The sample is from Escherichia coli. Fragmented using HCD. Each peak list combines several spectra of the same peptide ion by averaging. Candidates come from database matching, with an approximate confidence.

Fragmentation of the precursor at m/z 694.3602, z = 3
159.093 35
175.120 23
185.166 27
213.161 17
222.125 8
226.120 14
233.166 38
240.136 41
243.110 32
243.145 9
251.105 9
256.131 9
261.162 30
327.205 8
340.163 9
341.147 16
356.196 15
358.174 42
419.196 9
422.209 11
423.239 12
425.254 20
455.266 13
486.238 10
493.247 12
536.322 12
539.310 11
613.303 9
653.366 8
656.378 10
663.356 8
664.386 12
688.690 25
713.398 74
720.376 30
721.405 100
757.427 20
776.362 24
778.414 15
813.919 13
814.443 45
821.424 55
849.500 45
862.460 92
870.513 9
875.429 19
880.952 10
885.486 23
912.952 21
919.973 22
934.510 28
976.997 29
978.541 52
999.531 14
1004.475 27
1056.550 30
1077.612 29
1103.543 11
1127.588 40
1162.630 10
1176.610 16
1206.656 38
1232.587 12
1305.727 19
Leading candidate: KNDPASYVEVEKGQLTFR
Match confidence: confident
Formula: C92H145N25O30
Calculated monoisotopic mass: 2080.0589 Da
Share of listed intensity explained: 51%
From protein: 2',3'-cyclic-nucleotide 2'-phosphodiesterase/3'-nucleotidase (cpdB, P08331)
Residues the ladder does not order: P4-A5, T16-F17
Ions assigned: 721.405 is y6, 862.460 is y15++, 978.541 is y8, 849.500 is y7, 358.174 is b3, 1206.656 is y10, 976.997 is y17++, 1077.612 is y9, 1004.475 is b9, 688.690 is precursor-NH3+++, 776.362 is b7, 175.120 is y1, 919.973 is y16++, 425.254 is y7++, 1305.727 is y11, 875.429 is b8, 341.147 is b3-NH3, 778.414 is y13++, 226.120 is b2-NH3, 423.239 is y3, 664.386 is y5, 1232.587 is b11, 536.322 is y4, 539.310 is y9++, 1103.543 is b10, 613.303 is b6, 256.131 is PAS internal, 419.196 is PASY internal, 251.105 is SY internal, 243.145 is b2, 340.163 is b3-H2O, 653.366 is y11++